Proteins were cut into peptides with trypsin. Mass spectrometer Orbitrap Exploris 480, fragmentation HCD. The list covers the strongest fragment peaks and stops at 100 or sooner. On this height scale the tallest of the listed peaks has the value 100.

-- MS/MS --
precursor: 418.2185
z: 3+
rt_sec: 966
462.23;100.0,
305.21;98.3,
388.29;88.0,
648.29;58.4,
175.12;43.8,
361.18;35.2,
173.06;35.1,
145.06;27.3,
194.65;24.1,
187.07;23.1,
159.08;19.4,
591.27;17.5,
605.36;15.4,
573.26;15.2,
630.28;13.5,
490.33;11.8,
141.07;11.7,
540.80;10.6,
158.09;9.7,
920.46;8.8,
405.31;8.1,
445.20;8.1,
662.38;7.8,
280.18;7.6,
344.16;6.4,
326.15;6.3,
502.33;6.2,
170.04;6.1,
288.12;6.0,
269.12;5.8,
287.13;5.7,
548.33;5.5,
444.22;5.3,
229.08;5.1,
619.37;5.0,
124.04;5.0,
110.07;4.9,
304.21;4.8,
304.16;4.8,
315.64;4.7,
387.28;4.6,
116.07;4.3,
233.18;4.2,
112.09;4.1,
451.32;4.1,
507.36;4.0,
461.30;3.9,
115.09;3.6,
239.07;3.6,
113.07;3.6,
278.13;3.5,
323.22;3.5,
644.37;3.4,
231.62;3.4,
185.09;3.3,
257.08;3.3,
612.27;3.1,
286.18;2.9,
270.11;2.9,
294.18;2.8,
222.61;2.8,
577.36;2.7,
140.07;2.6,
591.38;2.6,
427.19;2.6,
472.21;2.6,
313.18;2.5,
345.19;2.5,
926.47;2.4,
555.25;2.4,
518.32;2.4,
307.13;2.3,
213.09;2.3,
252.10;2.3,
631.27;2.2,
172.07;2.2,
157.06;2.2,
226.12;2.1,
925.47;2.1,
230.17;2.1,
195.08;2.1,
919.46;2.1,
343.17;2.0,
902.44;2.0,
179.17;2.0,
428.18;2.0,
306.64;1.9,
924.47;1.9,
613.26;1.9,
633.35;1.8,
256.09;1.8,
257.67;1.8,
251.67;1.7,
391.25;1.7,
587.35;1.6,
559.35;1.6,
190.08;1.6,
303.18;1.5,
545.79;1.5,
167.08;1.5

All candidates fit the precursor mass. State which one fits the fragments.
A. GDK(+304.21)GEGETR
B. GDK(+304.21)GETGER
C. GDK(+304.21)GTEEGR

B
Matched b and y ions by option: 10 for A, 12 for B and 9 for C.

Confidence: secure, 99%
Explained peaks: 112.09 (imm(R-NH3)), 141.07 (int TG-H2O), 145.06 (a2), 158.09 (y1-NH3), 159.08 (int TG), 173.06 (b2), 175.12 (y1), 187.07 (int GE), 222.61 (y4-H2O++), 231.62 (y4++), 270.11 (int GET-H2O), 287.13 (y2-NH3), 288.12 (int GET), 294.18 (b3-H2O++), 303.18 (b3++), 304.16 (y2), 305.21 (intact tag), 315.64 (y6-H2O++), 343.17 (y3-H2O), 344.16 (y3-NH3), 361.18 (y3), 444.22 (y4-H2O), 445.20 (y4-NH3), 462.23 (y4), 490.33 (int K(+304.21)G), 540.80 (y7++), 548.33 (int DK(+304.21)), 573.26 (y5-H2O), 577.36 (a3), 587.35 (b3-H2O), 591.27 (y5), 605.36 (b3), 619.37 (int K(+304.21)GE), 630.28 (y6-H2O), 631.27 (y6-NH3), 644.37 (b4-H2O), 648.29 (y6), 662.38 (b4)